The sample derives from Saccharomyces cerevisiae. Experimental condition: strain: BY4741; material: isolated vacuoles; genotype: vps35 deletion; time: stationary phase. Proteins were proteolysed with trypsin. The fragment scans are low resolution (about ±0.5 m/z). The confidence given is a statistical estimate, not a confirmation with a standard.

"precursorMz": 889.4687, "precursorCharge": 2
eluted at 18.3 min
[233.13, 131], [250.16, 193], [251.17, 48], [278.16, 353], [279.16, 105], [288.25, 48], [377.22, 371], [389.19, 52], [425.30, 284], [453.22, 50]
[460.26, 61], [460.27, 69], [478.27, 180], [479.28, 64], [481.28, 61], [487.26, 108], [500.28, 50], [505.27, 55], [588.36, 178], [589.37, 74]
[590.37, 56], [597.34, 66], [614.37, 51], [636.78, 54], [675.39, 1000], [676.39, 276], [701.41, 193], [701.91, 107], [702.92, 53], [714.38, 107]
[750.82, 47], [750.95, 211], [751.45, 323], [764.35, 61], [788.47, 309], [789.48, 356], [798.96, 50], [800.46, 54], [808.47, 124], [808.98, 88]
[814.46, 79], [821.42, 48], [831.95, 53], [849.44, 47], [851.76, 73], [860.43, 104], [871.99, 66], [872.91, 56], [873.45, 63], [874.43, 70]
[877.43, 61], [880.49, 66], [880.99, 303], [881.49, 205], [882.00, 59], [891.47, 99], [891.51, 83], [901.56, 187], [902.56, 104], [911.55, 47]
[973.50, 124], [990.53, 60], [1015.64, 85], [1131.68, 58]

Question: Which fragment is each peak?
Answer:
mz,ion
250.16,a2
278.16,b2
288.25,y2
377.22,b3
425.30,y3
460.27,b4-H2O
478.27,b4
479.28,b4 M+1
588.36,y4
589.37,y4 M+1
675.39,y5
676.39,y5 M+1
701.41,y12++
750.95,y13++
764.35,b7
788.47,y6
849.44,a8
860.43,b8-NH3
877.43,b8
880.49,precursor-H2O++
901.56,y7
902.56,y7 M+1
973.50,b9-NH3
990.53,b9

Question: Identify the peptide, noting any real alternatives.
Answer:
1. YNVTGNDLLISYHIR | fairly confident, 90%

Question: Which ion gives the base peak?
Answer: Ion: y5. m/z: 675.39. Corresponds to the last 5 residues (SYHIR), charge 1+.